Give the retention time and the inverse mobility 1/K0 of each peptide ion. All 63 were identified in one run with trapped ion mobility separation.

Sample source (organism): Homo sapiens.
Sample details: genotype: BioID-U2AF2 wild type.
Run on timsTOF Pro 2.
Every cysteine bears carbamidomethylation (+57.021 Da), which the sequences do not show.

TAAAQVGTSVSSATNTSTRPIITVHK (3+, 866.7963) RT 49.1 min; 1/K0 = 1.073
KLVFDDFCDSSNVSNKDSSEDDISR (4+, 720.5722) RT 59.8 min; 1/K0 = 0.985
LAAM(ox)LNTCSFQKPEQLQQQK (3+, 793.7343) RT 56.1 min; 1/K0 = 1.000
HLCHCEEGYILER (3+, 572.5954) RT 38.4 min; 1/K0 = 0.878
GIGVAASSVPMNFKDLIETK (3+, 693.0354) RT 82.7 min; 1/K0 = 0.904
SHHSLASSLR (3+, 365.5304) RT 30.6 min; 1/K0 = 0.751
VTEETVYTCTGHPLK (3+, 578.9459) RT 42.1 min; 1/K0 = 0.881
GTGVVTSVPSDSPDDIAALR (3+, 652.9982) RT 69.7 min; 1/K0 = 0.930
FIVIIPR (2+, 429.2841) RT 71.1 min; 1/K0 = 0.806
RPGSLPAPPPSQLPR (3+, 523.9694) RT 49.5 min; 1/K0 = 0.891
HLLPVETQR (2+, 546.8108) RT 39.0 min; 1/K0 = 0.917
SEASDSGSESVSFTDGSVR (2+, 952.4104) RT 50.2 min; 1/K0 = 1.115
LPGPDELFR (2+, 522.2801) RT 69.4 min; 1/K0 = 0.873
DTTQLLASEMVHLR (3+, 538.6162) RT 75.9 min; 1/K0 = 0.870
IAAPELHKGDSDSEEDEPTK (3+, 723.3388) RT 34.7 min; 1/K0 = 0.960
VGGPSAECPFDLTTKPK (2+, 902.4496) RT 55.7 min; 1/K0 = 1.187
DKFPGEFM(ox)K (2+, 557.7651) RT 40.4 min; 1/K0 = 0.891
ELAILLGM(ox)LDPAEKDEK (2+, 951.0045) RT 79.7 min; 1/K0 = 1.256
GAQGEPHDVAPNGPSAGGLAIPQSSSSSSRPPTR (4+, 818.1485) RT 50.2 min; 1/K0 = 1.060
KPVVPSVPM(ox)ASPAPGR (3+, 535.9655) RT 46.2 min; 1/K0 = 0.931
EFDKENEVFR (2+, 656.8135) RT 42.9 min; 1/K0 = 0.963
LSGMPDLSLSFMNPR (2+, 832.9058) RT 90.2 min; 1/K0 = 1.079
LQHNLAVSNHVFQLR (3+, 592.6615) RT 55.2 min; 1/K0 = 0.940
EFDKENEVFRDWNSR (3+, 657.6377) RT 57.5 min; 1/K0 = 0.945
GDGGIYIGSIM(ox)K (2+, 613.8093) RT 56.2 min; 1/K0 = 0.952
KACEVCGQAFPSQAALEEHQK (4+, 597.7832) RT 45.6 min; 1/K0 = 0.937
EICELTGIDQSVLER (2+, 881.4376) RT 75.0 min; 1/K0 = 1.111
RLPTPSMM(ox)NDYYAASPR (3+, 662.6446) RT 55.0 min; 1/K0 = 0.949
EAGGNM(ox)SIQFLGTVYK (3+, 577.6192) RT 71.2 min; 1/K0 = 0.862
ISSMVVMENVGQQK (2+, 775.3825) RT 58.4 min; 1/K0 = 1.067
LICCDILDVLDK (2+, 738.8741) RT 89.3 min; 1/K0 = 1.022
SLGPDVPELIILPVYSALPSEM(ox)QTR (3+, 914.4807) RT 103.6 min; 1/K0 = 0.996
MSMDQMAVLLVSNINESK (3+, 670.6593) RT 99.3 min; 1/K0 = 0.961
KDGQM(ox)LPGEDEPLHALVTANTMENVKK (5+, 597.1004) RT 63.3 min; 1/K0 = 0.925
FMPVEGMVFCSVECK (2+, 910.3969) RT 83.0 min; 1/K0 = 1.135
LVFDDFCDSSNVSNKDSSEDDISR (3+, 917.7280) RT 65.7 min; 1/K0 = 1.024
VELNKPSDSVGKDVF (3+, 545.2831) RT 56.5 min; 1/K0 = 0.788
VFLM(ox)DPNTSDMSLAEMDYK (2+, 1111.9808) RT 80.4 min; 1/K0 = 1.259
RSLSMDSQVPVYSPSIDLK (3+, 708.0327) RT 70.6 min; 1/K0 = 0.968
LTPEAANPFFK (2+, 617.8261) RT 66.4 min; 1/K0 = 0.950
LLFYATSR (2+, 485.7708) RT 58.3 min; 1/K0 = 0.881
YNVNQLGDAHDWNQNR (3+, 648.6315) RT 52.0 min; 1/K0 = 0.897
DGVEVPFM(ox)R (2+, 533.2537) RT 58.1 min; 1/K0 = 0.858
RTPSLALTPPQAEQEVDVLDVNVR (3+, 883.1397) RT 81.8 min; 1/K0 = 1.007
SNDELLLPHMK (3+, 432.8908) RT 57.0 min; 1/K0 = 0.763
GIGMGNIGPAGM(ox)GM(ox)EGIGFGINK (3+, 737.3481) RT 76.8 min; 1/K0 = 0.992
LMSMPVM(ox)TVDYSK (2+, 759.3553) RT 63.5 min; 1/K0 = 1.026
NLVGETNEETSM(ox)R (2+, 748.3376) RT 34.7 min; 1/K0 = 1.016
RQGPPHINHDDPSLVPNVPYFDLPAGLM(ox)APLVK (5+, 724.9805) RT 89.1 min; 1/K0 = 0.920
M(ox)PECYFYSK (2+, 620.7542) RT 44.4 min; 1/K0 = 0.948
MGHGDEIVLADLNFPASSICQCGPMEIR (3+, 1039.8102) RT 91.3 min; 1/K0 = 1.066
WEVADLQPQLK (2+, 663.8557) RT 71.6 min; 1/K0 = 0.966
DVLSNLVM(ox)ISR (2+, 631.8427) RT 83.0 min; 1/K0 = 0.950
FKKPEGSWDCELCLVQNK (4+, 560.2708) RT 59.8 min; 1/K0 = 0.870
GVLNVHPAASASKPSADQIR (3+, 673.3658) RT 43.2 min; 1/K0 = 0.982
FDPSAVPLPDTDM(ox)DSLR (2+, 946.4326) RT 74.5 min; 1/K0 = 1.148
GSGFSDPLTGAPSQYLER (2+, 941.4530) RT 57.9 min; 1/K0 = 1.145
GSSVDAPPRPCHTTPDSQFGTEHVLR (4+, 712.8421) RT 47.4 min; 1/K0 = 0.985
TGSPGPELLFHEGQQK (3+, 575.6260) RT 56.6 min; 1/K0 = 0.910
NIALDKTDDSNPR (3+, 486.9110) RT 31.7 min; 1/K0 = 0.838
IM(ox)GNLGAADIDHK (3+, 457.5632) RT 38.4 min; 1/K0 = 0.842
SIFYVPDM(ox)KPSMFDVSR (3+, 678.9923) RT 77.2 min; 1/K0 = 0.886
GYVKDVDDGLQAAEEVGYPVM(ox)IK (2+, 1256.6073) RT 78.6 min; 1/K0 = 1.294